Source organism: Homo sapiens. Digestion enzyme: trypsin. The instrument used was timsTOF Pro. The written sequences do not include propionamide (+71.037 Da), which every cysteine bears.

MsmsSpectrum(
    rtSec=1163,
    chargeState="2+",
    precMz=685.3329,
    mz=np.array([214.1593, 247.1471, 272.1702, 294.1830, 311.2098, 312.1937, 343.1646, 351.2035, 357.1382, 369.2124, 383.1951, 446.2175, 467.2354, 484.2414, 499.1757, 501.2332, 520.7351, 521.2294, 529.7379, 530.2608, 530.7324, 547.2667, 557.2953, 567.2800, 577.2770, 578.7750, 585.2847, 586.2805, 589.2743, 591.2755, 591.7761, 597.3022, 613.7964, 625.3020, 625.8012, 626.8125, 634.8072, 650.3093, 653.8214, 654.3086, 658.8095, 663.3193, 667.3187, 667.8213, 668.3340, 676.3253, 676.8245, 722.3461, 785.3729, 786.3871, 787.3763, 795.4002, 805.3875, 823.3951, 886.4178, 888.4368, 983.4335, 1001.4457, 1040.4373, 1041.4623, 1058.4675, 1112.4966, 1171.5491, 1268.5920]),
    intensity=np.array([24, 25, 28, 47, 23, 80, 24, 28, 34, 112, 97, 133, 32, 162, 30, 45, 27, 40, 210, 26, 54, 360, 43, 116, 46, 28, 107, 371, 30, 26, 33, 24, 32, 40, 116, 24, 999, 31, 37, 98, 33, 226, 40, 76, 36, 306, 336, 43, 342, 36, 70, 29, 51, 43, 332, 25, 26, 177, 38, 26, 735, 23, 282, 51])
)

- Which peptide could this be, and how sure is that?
  TPLGDTTHTCPR (confident)

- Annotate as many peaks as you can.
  [(634.8072, "y11++"), (1058.4675, "y9"), (586.2805, "y10++"), (547.2667, "y4"), (785.3729, "y6"), (676.8245, "prec-NH3++"), (886.4178, "y7"), (676.3253, "prec-H2O++"), (1171.5491, "y10"), (529.7379, "y9++"), (1001.4457, "y8"), (484.2414, "b5"), (446.2175, "y3"), (625.8012, "y11-H2O++"), (567.2800, "b6-H2O"), (369.2124, "b4"), (585.2847, "b6"), (383.1951, "internal PLGD"), (312.1937, "b3"), (805.3875, "b8-H2O"), (1268.5920, "y11"), (294.1830, "b3-H2O"), (577.2770, "y10-H2O++"), (501.2332, "y8++"), (823.3951, "b8"), (557.2953, "a6"), (521.2294, "y9-NH3++"), (668.3340, "b7-H2O"), (589.2743, "b11-H2O++"), (795.4002, "a8"), (351.2035, "b4-H2O"), (272.1702, "y2"), (520.7351, "y9-H2O++"), (983.4335, "y8-H2O")]

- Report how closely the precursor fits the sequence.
  The mass error is +4.1 ppm, as the calculated m/z is 685.3301.

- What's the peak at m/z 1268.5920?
  The ion y11 gives the peak at m/z 1268.5920; it corresponds to the last 11 residues (PLGDTTHTCPR), charge 1+.